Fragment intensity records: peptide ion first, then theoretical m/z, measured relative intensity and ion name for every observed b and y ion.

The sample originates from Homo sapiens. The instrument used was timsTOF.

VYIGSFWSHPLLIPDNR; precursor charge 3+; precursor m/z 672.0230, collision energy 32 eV
```text
263.139/32.7 <b2>
289.162/17.5 <y2>
376.223/10.0 <b3>
433.245/28.2 <b4>
469.277/30.9 <y8 2+>
501.242/22.5 <y4>
520.277/4.5 <b5>
537.806/16.2 <y9 2+>
581.322/23.4 <y10 2+>
614.326/16.9 <y5>
674.362/14.5 <y11 2+>
700.872/24.0 <b12 2+>
727.410/14.7 <y6>
747.896/21.9 <y12 2+>
791.412/23.8 <y13 2+>
819.923/95.9 <y14 2+>
840.494/4.6 <y7>
853.424/11.3 <b7>
876.465/100.0 <y15 2+>
937.547/17.1 <y8>
957.997/14.1 <y16 2+>
1074.605/18.8 <y9>
1161.637/11.5 <y10>
1287.652/6.3 <b11>
1347.717/15.6 <y11>
1513.820/10.2 <b13>
```

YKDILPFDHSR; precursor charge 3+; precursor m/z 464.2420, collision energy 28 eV
```text
257.622/47.8 <y4 2+>
262.151/32.5 <y2>
292.166/30.9 <b2>
379.683/51.9 <y6 2+>
399.210/34.2 <y3>
407.193/30.9 <b3>
436.225/47.8 <y7 2+>
514.237/66.1 <y4>
520.277/30.5 <b4>
550.280/29.8 <y9 2+>
614.328/21.0 <y10 2+>
633.361/28.5 <b5>
661.305/47.8 <y5>
758.358/100.0 <y6>
871.442/30.2 <y7>
877.482/14.9 <b7>
984.526/23.4 <y8>
1099.553/32.2 <y9>
```

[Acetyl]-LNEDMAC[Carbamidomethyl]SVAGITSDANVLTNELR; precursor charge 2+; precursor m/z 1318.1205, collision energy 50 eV
```text
399.187/35.1 <b3>
417.246/62.0 <y3>
514.214/49.2 <b4>
531.289/79.8 <y4>
632.336/53.0 <y5>
645.255/100.0 <b5>
716.292/56.0 <b6>
745.420/67.2 <y6>
844.489/36.6 <y7>
876.323/43.3 <b7>
958.532/35.8 <y8>
963.355/26.1 <b8>
1062.423/76.1 <b9>
1133.460/29.9 <b10>
1144.596/38.8 <y10>
1190.482/20.9 <b11>
1231.628/32.1 <y11>
1303.566/28.4 <b12>
1332.675/38.1 <y12>
1445.759/28.4 <y13>
1502.781/27.6 <y14>
1573.818/67.2 <y15>
```

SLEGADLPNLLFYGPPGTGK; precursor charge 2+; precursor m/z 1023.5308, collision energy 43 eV
```text
330.166/26.0 <b3>
458.225/38.9 <b5>
459.256/25.0 <y5>
556.309/31.2 <y6>
573.251/61.5 <b6>
613.330/100.0 <y7>
686.336/84.6 <b7>
776.394/42.3 <y8>
783.388/24.0 <b8>
897.431/28.4 <b9>
923.462/46.6 <y9>
1010.515/49.0 <b10>
1036.546/49.5 <y10>
1123.599/26.0 <b11>
1149.630/24.0 <y11>
1270.668/13.9 <b12>
1360.726/34.1 <y13>
1433.731/27.9 <b13>
1473.810/14.9 <y14>
1490.753/29.8 <b14>
1588.837/13.5 <y15>
```

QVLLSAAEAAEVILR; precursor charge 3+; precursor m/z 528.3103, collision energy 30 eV
```text
201.147/51.9 <y3 2+>
250.681/62.2 <y4 2+>
288.203/32.4 <y2>
341.218/20.0 <b3>
401.287/37.3 <y3>
454.302/62.7 <b4>
500.355/100.0 <y4>
612.372/63.2 <b6>
629.398/53.0 <y5>
683.409/44.3 <b7>
700.435/86.5 <y6>
771.472/21.1 <y7>
812.451/80.0 <b8>
883.488/38.9 <b9>
900.515/15.1 <y8>
954.525/23.8 <b10>
971.552/39.5 <y9>
```